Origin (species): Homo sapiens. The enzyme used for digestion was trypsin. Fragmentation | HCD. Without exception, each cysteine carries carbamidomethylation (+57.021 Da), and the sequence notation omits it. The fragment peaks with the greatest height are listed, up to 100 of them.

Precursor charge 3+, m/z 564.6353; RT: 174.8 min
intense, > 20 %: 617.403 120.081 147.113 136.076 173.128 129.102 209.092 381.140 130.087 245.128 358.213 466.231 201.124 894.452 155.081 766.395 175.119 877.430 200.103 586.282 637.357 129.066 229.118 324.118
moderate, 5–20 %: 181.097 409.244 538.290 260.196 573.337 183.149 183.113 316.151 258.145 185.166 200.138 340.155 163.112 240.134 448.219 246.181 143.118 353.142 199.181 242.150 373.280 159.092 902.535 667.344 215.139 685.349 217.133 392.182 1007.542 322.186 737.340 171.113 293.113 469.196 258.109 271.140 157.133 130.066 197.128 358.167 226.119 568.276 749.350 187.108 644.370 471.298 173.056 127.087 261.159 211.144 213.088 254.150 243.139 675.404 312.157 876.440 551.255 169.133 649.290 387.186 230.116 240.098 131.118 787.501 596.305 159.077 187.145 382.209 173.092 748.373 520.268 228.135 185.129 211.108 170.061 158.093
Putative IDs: {"AGAASLDVIQEVEYVK": "99%"}
Modified residues: none
Elemental formula: C75H122N18O26
Precursor error: +3.7 ppm
Share of listed intensity explained: 32%
From protein: Probable ATP-dependent RNA helicase DDX41 (DDX41, Q9UJV9)
Position in protein: 401-416
Organism: Homo sapiens
Precursor neutral mass: 1690.884 Da
Residues the ladder does not order: A1-G2, L6-D7
Peak identities:
147.113	y1
246.181	y2
409.244	y3
538.290	y4
637.357	y5
766.395	y6
894.452	y7
1007.542	y8
129.066	b2
200.103	b3
271.140	b4
358.167	b5
586.282	b7
685.349	b8
129.102	y1-H2O
130.087	y1-NH3
520.268	y4-H2O
876.440	y7-H2O
877.430	y7-NH3
340.155	b5-H2O
568.276	b7-H2O
667.344	b8-H2O
316.151	internal SLD
387.186	internal ASLD
392.182	internal VEY
136.076	immonium Y